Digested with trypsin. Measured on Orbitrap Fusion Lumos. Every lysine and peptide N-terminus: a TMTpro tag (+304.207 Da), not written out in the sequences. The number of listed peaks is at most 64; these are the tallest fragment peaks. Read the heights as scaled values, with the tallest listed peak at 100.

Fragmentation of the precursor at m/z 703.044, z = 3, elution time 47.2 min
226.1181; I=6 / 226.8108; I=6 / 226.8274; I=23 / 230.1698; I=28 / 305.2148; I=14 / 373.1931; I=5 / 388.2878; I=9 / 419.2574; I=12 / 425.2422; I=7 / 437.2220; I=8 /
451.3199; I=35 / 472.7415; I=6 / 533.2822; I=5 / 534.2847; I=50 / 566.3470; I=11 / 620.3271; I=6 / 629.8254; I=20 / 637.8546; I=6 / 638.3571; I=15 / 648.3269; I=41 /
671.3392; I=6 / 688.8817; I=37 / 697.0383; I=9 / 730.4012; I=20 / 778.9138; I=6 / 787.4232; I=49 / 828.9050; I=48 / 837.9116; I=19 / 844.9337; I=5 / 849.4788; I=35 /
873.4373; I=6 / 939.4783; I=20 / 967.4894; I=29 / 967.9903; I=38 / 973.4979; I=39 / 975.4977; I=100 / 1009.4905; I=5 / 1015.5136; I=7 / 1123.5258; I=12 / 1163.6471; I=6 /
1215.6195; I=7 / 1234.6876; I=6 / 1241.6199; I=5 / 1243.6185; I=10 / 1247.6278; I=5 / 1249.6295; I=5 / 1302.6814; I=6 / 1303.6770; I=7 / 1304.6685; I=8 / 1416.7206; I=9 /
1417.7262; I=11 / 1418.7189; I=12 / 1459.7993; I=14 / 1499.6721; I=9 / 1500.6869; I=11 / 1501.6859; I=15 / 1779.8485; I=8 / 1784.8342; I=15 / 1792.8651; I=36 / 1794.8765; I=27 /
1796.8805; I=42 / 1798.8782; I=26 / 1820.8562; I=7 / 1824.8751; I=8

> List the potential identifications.
NDNPQAASRPWDK
Chance of being right: 0.99

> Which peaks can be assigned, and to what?
* 451.3199 = y1
* 566.3470 = y2
* 849.4788 = y4
* 425.2422 = y4^2
* 1163.6471 = y7
* 1234.6876 = y8
* 1459.7993 = y10
* 730.4012 = y10^2
* 787.4232 = y11^2
* 844.9337 = y12^2
* 419.2574 = b1
* 534.2847 = b2
* 648.3269 = b3
* 873.4373 = b5
* 1015.5136 = b7
* 629.8254 = b9^2
* 828.9050 = b12^2
* 778.9138 = y11-NH3^2
* 1241.6199 = b9-NH3
* 620.3271 = a3
* 697.0383 = prec-H2O^3
* 305.2148 = intact tag

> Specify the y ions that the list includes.
y1, y2, y4, y7, y8, y10, y11 and y12.

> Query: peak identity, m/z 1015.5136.
m/z 1015.5136 is due to b7, that is, the first 7 residues (NDNPQAA), charge 1+.